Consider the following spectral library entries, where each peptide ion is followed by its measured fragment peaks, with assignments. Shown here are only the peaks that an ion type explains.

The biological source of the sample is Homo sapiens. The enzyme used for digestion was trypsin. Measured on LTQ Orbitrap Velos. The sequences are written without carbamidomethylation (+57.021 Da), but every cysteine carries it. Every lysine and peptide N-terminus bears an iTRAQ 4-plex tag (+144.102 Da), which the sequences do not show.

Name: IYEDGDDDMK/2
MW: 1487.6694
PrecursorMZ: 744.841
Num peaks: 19
136.076 7 imm. Y
145.109 79 cleaved tag
230.199 17 a1
258.195 20 b1
288.084 2 internal DGD
291.216 65 y1
393.264 1 a2
403.111 3 internal DGDD
404.248 2 y2-H2O
408.143 1 internal YED
421.257 6 b2
422.257 100 y2
519.270 1 y3-H2O
537.284 16 y3
550.302 5 b3
652.313 9 y4
665.326 6 b4
824.359 7 y6
1231.492 2 y9
Match probability: 99%